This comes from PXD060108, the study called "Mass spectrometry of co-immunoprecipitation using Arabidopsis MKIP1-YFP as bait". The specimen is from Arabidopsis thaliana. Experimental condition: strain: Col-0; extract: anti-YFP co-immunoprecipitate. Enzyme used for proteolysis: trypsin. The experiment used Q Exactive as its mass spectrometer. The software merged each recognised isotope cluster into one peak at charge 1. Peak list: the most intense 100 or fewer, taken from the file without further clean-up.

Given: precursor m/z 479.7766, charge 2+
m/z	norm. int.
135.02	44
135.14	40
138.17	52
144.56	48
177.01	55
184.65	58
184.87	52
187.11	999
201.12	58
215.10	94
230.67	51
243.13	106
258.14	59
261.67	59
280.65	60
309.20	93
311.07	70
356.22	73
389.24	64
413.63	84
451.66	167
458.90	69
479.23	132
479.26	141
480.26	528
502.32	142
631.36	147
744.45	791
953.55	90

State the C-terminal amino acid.
Lysine, symbol K.

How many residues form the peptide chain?
It has 8 residues.

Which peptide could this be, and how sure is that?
{"DVLELIEK": 0.99}

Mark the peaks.
187.11 -> a2, 215.10 -> b2, 243.13 -> int LE, 258.14 -> y2-H2O, 356.22 -> int LEL, 389.24 -> y3, 502.32 -> y4, 631.36 -> y5, 744.45 -> y6

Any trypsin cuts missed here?
Missed cleavages: none.

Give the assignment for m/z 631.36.
It is y5 at m/z 631.36: the last 5 residues (ELIEK), charge 1+.

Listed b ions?
b2.